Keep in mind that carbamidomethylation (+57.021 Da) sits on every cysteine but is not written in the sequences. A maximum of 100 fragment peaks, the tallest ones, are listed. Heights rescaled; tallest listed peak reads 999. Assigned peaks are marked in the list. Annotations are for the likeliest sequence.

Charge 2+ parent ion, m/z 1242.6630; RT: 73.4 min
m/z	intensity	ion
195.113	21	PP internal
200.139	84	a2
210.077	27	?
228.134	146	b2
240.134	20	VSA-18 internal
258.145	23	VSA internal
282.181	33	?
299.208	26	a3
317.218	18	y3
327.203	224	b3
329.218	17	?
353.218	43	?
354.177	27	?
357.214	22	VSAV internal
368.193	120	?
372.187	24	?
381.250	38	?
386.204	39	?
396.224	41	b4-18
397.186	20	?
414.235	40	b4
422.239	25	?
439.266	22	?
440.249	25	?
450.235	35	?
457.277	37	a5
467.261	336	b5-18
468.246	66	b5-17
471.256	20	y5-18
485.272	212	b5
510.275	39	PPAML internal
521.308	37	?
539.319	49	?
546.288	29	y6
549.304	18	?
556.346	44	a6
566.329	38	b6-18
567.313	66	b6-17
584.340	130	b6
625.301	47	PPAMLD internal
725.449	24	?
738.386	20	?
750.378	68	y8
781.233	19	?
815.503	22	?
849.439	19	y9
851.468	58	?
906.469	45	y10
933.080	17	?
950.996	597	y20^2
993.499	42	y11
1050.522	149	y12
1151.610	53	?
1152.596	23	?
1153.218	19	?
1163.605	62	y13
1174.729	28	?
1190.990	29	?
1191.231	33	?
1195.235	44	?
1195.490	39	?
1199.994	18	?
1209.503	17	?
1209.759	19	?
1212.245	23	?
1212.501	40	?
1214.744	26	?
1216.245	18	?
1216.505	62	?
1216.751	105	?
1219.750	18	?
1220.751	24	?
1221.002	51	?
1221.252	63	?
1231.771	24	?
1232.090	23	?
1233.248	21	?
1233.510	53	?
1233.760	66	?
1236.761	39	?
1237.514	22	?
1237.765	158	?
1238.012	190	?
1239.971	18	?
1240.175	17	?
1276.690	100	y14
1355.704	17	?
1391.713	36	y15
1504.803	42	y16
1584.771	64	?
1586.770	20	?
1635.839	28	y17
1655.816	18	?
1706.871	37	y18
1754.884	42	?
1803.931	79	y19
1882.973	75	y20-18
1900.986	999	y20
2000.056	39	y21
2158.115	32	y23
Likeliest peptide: NLVSAVPPAMLDLLGSGVGFGGDAVK
Confidence in the match: 99%
PTMs: none | Monoisotopic mass: 2483.3094 Da | Matched intensity: 64% | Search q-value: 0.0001 | Protein: Glutathione S-transferase (gst1, P74665) | Protein positions: 134-159 | Observed mass: 2483.311 Da | Residues whose order the peaks leave open: N1-L2, G19-F20, G21-D23, A24-K26

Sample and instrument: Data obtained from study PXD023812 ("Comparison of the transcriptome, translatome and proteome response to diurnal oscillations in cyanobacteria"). Sample source (organism): Synechocystis sp. PCC 6803 substr. GT-I. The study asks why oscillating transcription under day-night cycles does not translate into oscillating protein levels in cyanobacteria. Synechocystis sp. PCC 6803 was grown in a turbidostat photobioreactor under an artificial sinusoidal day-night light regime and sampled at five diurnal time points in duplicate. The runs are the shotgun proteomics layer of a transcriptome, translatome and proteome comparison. enzyme=trypsin. Instrument and fragmentation method: Q Exactive HF, HCD.